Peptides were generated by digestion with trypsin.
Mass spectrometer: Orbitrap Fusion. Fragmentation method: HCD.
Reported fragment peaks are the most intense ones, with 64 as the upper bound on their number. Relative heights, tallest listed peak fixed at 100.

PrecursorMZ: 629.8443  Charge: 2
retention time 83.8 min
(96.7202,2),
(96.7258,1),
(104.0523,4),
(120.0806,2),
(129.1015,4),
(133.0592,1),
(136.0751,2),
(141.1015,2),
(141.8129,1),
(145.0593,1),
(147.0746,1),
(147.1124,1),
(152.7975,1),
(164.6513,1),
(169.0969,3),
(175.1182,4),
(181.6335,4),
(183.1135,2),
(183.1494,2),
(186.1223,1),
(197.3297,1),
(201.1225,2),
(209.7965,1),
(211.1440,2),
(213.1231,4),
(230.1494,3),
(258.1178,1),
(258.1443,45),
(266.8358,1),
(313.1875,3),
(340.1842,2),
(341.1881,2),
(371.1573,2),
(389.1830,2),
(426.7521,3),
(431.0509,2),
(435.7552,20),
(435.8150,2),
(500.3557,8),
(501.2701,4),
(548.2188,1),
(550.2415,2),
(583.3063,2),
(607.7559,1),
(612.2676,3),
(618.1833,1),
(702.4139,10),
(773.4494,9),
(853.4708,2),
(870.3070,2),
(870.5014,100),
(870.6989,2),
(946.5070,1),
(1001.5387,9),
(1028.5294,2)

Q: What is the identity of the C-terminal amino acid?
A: That is arginine (R).

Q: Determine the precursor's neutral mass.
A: 1257.674 Da, which is the difference m/z − 1.00728 multiplied by 2.

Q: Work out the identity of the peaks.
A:
- 175.1182: y1
- 500.3557: y4
- 702.4139: y6
- 773.4494: y7
- 870.5014: y8
- 435.7552: y8(2+)
- 1001.5387: y9
- 501.2701: y9(2+)
- 145.0593: b2
- 258.1443: b3
- 389.1830: b4
- 853.4708: y8-NH3
- 426.7521: y8-H2O(2+)
- 230.1494: a3
- 141.1015: int(PA-CO)
- 169.0969: int(PA)
- 371.1573: int(PASD)
- 583.3063: int(PASDVL)
- 104.0523: Imm-M

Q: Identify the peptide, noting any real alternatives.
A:
1. SGLMPASDVLIR [0.99]

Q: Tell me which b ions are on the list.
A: b2, b3 and b4.

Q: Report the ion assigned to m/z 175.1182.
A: m/z 175.1182 is identified as y1, representing the last residue (R), charge 1+.

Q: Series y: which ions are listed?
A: y1, y4, y6, y7, y8 and y9.